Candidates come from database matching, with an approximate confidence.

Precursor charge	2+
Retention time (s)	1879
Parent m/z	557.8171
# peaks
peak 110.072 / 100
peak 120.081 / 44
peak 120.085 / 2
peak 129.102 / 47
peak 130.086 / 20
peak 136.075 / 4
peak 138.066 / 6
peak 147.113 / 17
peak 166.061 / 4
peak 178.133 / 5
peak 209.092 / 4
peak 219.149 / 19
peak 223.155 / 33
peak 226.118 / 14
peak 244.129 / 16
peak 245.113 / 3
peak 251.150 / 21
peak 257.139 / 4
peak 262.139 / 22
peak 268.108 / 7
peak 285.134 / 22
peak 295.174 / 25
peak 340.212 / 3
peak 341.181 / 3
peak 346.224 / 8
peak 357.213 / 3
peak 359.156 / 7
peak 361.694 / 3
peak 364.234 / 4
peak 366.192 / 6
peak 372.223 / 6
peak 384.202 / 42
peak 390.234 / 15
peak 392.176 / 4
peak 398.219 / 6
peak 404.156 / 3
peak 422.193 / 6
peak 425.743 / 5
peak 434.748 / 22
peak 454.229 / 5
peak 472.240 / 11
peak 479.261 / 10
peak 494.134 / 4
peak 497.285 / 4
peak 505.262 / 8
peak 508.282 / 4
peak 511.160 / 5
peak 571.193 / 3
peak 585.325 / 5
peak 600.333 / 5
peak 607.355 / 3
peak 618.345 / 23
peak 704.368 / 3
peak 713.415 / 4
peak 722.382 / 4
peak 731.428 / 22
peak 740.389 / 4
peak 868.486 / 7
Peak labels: 110.072 (imm. H), 129.102 (y1-18), 120.081 (imm. F), 384.202 (b3), 223.155 (internal-HI-28), 618.345 (y5), 285.134 (internal-FH), 262.139 (y2), 731.428 (y6), 434.748 (y7^2+), 251.150 (internal-HI), 130.086 (y1-17), 219.149 (a2), 147.113 (y1), 244.129 (y2-18), 390.234 (y3), 472.240 (internal-LDKD), 479.261 (internal-HILD), 505.262 (y4), 868.486 (y7), 359.156 (internal-DKD), 398.219 (internal-FHI), 366.192 (b3-18), 372.223 (y3-18), 425.743 (y7-18^2+), 600.333 (y5-18), 508.282 (y8^2+), 497.285 (b4), 257.139 (internal-FH-28), 713.415 (y6-18), 364.234 (internal-HIL), 245.113 (y2-17), 357.213 (y6-18^2+)
Likeliest peptide: VFHILDKDK, 99%
Modified residues: none; Formula: C52H83N13O14; Taxon: Mus musculus; Measured neutral mass: 1113.620 Da; Order taken from the database: none

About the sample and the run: Sample organism: Mus musculus. The sample: strain: mdxmTR; material: skeletal muscle. The digestion used trypsin. Mass spectrometer: Q Exactive.